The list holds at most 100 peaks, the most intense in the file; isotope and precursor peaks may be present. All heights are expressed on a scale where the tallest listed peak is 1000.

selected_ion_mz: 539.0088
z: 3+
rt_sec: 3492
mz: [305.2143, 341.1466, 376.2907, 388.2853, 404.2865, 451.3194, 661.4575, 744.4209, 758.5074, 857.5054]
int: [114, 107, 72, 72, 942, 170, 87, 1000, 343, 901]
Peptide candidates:
1. (tmtpro)-VPGEGLPLPK(tmtpro) | 0.99
Modified residues: a TMTpro tag on the N-terminus and a TMTpro tag on K10 | Calculated monoisotopic mass: 1614.0002 Da | Mass error: +2.7 ppm | Intensity explained: 98% | Cleavages seen: 5 of 9 | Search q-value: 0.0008 | Observed mass: 1614.005 Da | Residues whose order the peaks leave open: P2-G5, L8-P9
Interpreted peaks: 305.21 (whole tag), 341.15 (internal PGEG), 376.29 (a1), 404.29 (b1), 451.32 (y1), 661.46 (y3), 744.42 (b5), 758.51 (y4), 857.51 (b6)

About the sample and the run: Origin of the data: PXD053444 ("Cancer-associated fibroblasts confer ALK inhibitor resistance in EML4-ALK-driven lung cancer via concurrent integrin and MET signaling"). Species sampled: Homo sapiens. Protein digestion was performed with trypsin. Spectra were acquired on Q Exactive.